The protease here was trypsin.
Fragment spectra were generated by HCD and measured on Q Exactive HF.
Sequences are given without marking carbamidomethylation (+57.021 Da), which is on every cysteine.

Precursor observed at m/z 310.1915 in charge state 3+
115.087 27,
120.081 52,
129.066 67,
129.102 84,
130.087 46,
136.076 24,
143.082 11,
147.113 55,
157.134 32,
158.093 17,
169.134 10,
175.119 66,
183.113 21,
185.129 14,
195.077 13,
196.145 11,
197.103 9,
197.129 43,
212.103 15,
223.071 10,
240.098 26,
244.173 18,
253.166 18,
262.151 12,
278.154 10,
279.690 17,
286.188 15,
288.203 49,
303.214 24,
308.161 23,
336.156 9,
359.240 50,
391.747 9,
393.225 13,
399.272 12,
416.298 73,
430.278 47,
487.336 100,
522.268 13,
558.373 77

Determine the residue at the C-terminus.
Lysine (K)

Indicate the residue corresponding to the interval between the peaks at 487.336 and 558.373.
A residue mass of 71.037, that of alanine (A), matches the observed gap of 71.037.

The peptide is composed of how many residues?
8 amino acid residues.

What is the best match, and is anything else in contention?
* EQLAALRK	very high, 99%

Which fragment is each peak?
129.102 y1-H2O, 130.087 y1-NH3, 147.113 y1, 240.098 b2-H2O, 244.173 y4^2, 279.690 y5^2, 286.188 y2-NH3, 303.214 y2, 391.747 y7-NH3^2, 399.272 y3-NH3, 416.298 y3, 487.336 y4, 558.373 y5

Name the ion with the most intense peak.
m/z 487.336 is y4: the last 4 residues (ALRK), charge 1+.